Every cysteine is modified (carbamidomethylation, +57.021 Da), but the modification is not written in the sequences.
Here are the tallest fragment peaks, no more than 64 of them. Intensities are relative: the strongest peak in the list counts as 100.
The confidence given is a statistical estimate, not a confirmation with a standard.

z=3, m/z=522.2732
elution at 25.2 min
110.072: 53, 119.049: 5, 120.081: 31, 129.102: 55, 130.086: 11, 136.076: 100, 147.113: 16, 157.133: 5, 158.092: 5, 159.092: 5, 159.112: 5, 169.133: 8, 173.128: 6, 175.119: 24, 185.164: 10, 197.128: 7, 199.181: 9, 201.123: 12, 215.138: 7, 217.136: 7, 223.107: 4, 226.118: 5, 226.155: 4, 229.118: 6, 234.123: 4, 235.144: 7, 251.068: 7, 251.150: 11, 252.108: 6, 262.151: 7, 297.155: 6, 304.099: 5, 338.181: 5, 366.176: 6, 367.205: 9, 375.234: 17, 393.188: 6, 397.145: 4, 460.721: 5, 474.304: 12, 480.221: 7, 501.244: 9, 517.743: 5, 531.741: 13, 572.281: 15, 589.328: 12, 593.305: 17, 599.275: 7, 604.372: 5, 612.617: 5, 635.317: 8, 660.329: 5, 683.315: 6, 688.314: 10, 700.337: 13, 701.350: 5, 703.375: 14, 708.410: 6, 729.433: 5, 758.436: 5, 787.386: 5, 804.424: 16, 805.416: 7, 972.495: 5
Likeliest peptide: IDIHNPATNDVISR
P(correct): 0.99
Modified residues: none | Mass error: -1.8 ppm | Explained intensity: 31% | Bonds covered: 9 of 13 | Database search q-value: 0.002 | Cleavage: one end was not made by the enzyme
Fragment matches: 110.07 = H immonium, 158.09 = y1-NH3, 175.12 = y1, 201.12 = a2, 229.12 = b2, 262.15 = y2, 297.16 = b5(2+), 366.18 = DIH internal, 375.23 = y3, 474.30 = y4, 480.22 = DIHN internal, 589.33 = y5, 593.31 = b5, 660.33 = y12-NH3(2+), 703.38 = y6, 787.39 = y7-NH3, 804.42 = y7

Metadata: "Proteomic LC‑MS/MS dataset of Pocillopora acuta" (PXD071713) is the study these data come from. The specimen is from Pocillopora acuta. Recorded for this sample: material: whole larvae (pool of 10); time: stage 4 settler. enzyme=trypsin. Instrument: Q Exactive HF, HCD.